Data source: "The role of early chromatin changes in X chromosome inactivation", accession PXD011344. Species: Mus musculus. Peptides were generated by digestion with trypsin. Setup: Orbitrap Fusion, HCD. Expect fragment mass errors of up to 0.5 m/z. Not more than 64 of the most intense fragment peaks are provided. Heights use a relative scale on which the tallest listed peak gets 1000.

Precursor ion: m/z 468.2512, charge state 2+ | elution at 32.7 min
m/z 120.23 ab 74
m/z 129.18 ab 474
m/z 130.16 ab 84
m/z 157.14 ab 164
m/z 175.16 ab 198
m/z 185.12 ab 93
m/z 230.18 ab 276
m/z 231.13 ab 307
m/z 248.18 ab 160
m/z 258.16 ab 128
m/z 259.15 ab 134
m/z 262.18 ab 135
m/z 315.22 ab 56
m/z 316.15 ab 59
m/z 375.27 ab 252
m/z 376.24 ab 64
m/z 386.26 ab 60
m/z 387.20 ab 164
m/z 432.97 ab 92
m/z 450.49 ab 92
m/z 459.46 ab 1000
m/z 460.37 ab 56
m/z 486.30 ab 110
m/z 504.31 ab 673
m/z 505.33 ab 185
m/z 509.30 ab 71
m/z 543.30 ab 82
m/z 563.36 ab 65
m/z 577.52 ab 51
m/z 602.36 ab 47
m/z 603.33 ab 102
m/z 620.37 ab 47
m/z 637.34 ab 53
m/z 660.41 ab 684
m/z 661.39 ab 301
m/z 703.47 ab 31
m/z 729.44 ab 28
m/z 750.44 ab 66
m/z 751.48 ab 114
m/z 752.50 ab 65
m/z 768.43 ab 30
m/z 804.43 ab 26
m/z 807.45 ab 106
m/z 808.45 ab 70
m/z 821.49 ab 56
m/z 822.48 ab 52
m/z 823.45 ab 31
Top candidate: QFGVELSR
Confidence in the match: 0.99
Not ruled out: -
PTMs: none; Monoisotopic mass: 934.4872 Da; Intensity explained: 65%; Backbone bonds with an ion: 7 of 7; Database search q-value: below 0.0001; Protein match: Unconventional myosin-IXa (Myo9a, Q8C170); Location: 2062-2069; Order not fixed by the main ion series: none
Marked peaks: 175.16 y1, 262.18 y2, 375.27 y3, 504.31 y4, 603.33 y5, 660.41 y6, 807.45 y7, 157.14 y1-H2O, 486.30 y4-H2O, 258.16 b2-H2O, 259.15 b2-NH3, 315.22 b3-H2O, 316.15 b3-NH3, 543.30 b5-H2O, 248.18 a2, 459.46 parent-H2O 2+, 120.23 imm. F, 376.24 y3 isotope, 505.33 y4 isotope, 661.39 y6 isotope, 808.45 y7 isotope